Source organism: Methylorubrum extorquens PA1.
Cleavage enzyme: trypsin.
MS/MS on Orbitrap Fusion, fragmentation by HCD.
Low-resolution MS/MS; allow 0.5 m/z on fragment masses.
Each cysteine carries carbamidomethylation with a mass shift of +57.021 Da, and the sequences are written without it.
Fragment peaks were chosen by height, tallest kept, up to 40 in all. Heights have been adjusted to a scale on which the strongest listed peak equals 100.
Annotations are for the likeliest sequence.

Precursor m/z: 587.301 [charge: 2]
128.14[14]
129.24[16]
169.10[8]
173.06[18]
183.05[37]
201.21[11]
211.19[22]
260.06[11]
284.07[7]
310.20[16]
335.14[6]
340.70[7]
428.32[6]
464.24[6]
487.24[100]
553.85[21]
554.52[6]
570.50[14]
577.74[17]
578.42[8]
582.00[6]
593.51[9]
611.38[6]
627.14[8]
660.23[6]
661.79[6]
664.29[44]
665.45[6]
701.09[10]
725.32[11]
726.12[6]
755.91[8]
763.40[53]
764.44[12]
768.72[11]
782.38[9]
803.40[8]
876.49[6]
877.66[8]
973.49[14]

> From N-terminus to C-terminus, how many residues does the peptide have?
Its length is 10 residues.

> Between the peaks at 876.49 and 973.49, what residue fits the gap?
For a gap of 97.00, the match is proline (P), with residue mass 97.05.

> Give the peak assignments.
y2+ 335.14
y3+ 464.24
y5+ 664.29
y6+ 763.40
y7+ 876.49
y8+ 973.49
y8++ 487.24
b2+ 201.21
b2-H2O+ 183.05
a2+ 173.06
p-H2O++ 578.42
y5+ 13C 665.45
y6+ 13C 764.44

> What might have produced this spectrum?
VTPLVAEECR [firm]

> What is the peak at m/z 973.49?
The peak at m/z 973.49 is assigned to y8+, which represents the last 8 residues (PLVAEECR), charge 1+.